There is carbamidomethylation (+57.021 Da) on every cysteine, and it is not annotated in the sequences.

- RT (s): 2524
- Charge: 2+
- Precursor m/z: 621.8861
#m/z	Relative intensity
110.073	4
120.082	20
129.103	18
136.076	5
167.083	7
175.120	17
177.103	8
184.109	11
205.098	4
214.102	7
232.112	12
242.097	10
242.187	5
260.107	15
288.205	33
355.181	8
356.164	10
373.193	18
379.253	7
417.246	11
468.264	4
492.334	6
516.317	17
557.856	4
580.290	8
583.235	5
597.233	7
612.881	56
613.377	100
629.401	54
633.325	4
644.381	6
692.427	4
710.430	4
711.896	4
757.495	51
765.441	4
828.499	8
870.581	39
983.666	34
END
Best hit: QMLLKLVELR
How sure: 0.99
Modifications: none
Molecular formula: C56H103N15O14S
Theoretical neutral mass: 1241.7530 Da
Backbone bonds with an ion: 9 of 9
Source protein: Polyadenylate-binding protein-interacting protein 1 (PAIP1, Q9H074)
Observed mass: 1241.758 Da
Residues the ladder does not order: none
What each peak is:
ion	m/z
y1	175.120
a2	232.112
b2-H2O	242.097
int LK	242.187
b2	260.107
y2	288.205
b3-H2O	355.181
b3-NH3	356.164
b3	373.193
y6^2+	379.253
y3	417.246
b4-H2O	468.264
y8^2+	492.334
y4	516.317
y9^2+	557.856
p-H2O^2+	612.881
p-NH3^2+	613.377
y5	629.401
b6-NH3	710.430
y6	757.495
y7	870.581
y8	983.666

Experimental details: Source organism: Homo sapiens. Cleavage enzyme: trypsin. Peptides were fragmented with HCD.